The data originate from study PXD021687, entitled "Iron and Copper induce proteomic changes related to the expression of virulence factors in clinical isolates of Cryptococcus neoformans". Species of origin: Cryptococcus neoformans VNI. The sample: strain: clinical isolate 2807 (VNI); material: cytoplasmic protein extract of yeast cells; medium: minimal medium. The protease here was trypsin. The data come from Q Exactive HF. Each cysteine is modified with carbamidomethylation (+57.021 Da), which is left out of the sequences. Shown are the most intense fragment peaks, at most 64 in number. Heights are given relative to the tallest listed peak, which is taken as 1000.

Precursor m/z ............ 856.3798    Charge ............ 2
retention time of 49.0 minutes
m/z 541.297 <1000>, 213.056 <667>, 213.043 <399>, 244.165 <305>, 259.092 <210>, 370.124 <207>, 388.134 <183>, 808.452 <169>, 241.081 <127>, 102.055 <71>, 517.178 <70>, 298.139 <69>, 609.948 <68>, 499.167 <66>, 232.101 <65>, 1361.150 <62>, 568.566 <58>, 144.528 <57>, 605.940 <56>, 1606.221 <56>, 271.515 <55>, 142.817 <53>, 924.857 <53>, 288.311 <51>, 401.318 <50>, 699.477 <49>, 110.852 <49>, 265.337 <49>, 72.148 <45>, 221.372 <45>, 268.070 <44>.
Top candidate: EEEEEEEPAVPAEPK
Estimated confidence: high
Chemical formula: C72H110N16O32
Intensity explained: 55%
Cleavages seen: 6 of 14
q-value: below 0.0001
Interpreted peaks:
a1: 102.055
b2-H2O: 241.081
y2: 244.165
b2: 259.092
EPA internal: 298.139
b3-H2O: 370.124
b3: 388.134
b4-H2O: 499.167
b4: 517.178
y5: 541.297
y8: 808.452